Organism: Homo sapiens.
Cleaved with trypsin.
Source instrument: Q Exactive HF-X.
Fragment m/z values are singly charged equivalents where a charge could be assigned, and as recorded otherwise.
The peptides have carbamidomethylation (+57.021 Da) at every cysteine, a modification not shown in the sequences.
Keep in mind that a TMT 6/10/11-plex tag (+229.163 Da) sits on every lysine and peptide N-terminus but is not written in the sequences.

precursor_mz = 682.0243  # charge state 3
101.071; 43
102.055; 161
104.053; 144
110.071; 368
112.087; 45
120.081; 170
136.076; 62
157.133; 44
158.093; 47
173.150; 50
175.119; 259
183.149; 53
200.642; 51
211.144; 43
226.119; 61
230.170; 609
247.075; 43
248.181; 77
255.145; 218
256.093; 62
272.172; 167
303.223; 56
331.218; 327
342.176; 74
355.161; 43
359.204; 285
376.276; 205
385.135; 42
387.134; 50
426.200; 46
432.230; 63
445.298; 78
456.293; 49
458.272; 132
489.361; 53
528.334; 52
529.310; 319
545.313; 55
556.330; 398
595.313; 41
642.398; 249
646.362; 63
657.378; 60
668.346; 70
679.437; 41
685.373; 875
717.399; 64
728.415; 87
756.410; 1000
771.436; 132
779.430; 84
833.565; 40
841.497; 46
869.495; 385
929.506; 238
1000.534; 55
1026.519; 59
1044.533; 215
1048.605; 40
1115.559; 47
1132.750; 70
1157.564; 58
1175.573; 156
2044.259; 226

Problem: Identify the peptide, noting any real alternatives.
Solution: {"TPQEAIMDGTEIAVSPR": "near certain, 99%"}

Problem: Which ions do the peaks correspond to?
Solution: 101.07 = imm(Q); 102.06 = imm(E); 104.05 = imm(M); 112.09 = imm(R-NH3); 158.09 = y1-NH3; 175.12 = y1; 226.12 = int(PQ); 230.17 = tag ion; 247.08 = int(MD); 255.15 = y2-NH3; 272.17 = y2; 303.22 = a1; 331.22 = b1; 342.18 = y3-NH3; 355.16 = int(PQE); 359.20 = y3; 426.20 = int(PQEA); 458.27 = y4; 528.33 = a3; 529.31 = y5; 556.33 = b3; 642.40 = y6; 657.38 = a4; 668.35 = b4-NH3; 685.37 = b4; 728.42 = a5; 756.41 = b5; 771.44 = y7; 841.50 = a6; 869.50 = b6; 929.51 = y9; 1000.53 = b7; 1026.52 = y10-H2O; 1044.53 = y10; 1115.56 = b8; 1157.56 = y11-H2O; 1175.57 = y11

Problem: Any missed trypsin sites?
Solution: No site was missed.

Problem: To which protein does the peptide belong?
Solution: E3 ubiquitin-protein ligase RING1 (RING1, Q06587), residues 24 to 40.